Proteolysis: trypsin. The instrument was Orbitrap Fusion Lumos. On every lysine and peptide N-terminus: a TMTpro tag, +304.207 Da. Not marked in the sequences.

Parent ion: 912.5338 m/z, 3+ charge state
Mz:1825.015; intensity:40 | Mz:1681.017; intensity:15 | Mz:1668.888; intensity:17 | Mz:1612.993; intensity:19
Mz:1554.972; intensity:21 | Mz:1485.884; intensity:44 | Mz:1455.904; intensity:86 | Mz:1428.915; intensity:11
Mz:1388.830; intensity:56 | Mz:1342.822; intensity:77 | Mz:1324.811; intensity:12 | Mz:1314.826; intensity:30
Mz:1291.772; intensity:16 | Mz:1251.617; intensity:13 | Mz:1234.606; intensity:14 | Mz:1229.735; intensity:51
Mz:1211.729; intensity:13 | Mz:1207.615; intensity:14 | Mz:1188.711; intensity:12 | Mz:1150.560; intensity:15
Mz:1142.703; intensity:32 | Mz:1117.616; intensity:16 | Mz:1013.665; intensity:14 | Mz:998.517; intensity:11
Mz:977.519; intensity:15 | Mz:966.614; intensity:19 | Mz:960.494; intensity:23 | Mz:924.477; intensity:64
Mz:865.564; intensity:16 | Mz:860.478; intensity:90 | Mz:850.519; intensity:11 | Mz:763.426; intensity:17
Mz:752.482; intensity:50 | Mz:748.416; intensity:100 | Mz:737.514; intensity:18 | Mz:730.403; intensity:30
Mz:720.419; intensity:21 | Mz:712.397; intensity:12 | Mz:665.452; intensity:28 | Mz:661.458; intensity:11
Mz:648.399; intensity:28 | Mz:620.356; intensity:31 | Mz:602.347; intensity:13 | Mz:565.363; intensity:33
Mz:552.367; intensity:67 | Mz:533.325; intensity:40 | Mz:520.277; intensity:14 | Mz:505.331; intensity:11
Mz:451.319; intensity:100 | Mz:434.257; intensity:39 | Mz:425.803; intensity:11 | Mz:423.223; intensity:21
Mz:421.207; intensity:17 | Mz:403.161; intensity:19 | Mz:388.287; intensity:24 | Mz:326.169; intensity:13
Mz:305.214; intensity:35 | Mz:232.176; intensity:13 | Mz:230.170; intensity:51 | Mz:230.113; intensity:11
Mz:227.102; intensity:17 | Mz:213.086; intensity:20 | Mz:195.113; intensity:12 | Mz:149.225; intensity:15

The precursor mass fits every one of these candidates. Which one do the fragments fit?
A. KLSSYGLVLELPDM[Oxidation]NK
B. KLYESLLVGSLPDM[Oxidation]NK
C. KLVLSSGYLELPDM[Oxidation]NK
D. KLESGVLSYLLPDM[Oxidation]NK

KLYESLLVGSLPDM[Oxidation]NK, option B. The matched b and y ions number 6 for A, 12 for B, 6 for C and 6 for D.

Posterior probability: 99%
Marked peaks:
y1 451.319
y5-CH4SO 860.478
b7 1455.904
b6 1342.822
y5 924.477
b5 1229.735
whole tag 305.214
y2 565.363
b4 1142.703
a6 1314.826
y3-CH4SO 648.399
b8 1554.972
b1 737.514
y4-CH4SO 763.426
y8-CH4SO 1117.616
b10-H2O 1681.017
b3 1013.665
b5-H2O 1211.729
internal LPD 326.169
b6-H2O 1324.811
y3 712.397
b2++ 425.803